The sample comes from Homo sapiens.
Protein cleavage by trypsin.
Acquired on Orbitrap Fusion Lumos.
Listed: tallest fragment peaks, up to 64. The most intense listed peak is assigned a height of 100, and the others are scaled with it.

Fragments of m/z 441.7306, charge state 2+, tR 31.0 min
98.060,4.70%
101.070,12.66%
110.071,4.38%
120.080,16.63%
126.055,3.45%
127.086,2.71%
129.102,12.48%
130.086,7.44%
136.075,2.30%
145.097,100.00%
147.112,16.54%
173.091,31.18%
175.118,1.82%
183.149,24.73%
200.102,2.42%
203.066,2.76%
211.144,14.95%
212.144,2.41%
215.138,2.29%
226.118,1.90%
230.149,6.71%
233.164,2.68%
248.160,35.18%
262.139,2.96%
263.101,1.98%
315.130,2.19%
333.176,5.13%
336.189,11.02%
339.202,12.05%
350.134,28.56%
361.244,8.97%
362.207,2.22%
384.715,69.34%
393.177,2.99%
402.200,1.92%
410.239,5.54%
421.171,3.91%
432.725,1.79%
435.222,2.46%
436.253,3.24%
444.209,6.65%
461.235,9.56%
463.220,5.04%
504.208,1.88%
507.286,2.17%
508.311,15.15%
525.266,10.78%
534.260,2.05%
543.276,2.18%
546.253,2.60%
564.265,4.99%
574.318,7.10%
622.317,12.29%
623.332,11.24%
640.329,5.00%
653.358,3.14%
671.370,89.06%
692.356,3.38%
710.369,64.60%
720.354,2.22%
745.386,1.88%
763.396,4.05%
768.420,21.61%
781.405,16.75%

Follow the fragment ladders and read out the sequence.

Precursor at m/z 441.7306 and 2+, hence neutral mass 881.447 Da.

Starting from water plus a proton (19.018), the y series reads from the C-terminus:
y1 147.112: +128.094 = K
y2 248.160: +101.048 = T
y3 361.244: +113.084 = L/I
y4 508.311: +147.067 = F
y5 623.332: +115.021 = D
y6 710.369: +87.037 = S
y7 781.405: +71.036 = A
Last y ion to whole peptide (MH+): 101.05 = T

Calculated mass 881.449 Da; matched peptide TASDFITK. The ladders do not distinguish L from I.

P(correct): 99%
Annotation:
* 147.112 = y1
* 248.160 = y2
* 361.244 = y3
* 508.311 = y4
* 623.332 = y5
* 710.369 = y6
* 781.405 = y7
* 173.091 = b2
* 129.102 = y1-H2O
* 130.086 = y1-NH3
* 230.149 = y2-H2O
* 692.356 = y6-H2O
* 763.396 = y7-H2O
* 504.208 = b5-H2O
* 145.097 = a2
* 432.725 = parent-H2O++
* 203.066 = int(SD)
* 215.138 = int(IT)
* 263.101 = int(DF)
* 350.134 = int(SDF)
* 362.207 = int(FIT)
* 421.171 = int(ASDF)
* 463.220 = int(SDFI)
* 120.080 = Imm-F
Probably co-isolated: IPPLQADK (2+), giving b2 211.144, y2 262.139, y3 333.176, y4 461.235, y5 574.318, y6 671.370, y7 768.420